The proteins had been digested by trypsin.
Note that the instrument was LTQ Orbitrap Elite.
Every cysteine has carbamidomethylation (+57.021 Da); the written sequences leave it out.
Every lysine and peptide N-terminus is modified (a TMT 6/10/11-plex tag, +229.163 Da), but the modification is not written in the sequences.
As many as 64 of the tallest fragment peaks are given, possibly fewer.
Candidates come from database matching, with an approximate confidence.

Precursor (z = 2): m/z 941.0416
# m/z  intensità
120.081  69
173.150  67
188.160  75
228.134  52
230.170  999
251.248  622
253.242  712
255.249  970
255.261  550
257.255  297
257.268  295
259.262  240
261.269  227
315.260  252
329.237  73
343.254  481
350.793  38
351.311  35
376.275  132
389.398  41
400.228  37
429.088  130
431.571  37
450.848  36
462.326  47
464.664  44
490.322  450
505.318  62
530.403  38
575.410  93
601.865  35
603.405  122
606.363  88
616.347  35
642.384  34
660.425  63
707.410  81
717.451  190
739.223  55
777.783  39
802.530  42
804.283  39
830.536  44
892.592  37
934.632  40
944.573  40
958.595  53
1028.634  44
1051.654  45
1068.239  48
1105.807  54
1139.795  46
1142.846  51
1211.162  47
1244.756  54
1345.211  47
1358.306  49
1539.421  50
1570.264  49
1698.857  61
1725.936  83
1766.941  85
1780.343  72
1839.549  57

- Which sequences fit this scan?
  LFIGGLNTETTEK
Probability correct: 0.99
Runners-up: none

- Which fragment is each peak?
  Imm-F 120.081
internal IGG 228.134
whole tag 230.170
a1 315.260
b1 343.254
y1 376.275
a2 462.326
b2 490.322
y2 505.318
a3 575.410
b3 603.405
y3 606.363
b4 660.425
y4 707.410
b5 717.451
b6 830.536
b7 944.573

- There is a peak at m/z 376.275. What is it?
  m/z 376.275 = y1; the last residue (K), charge 1+.

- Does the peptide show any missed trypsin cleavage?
  No.

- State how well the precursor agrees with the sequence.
  A theoretical m/z of 941.0403 puts the error at +1.4 ppm.

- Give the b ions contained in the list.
  b1, b2, b3, b4, b5, b6 and b7.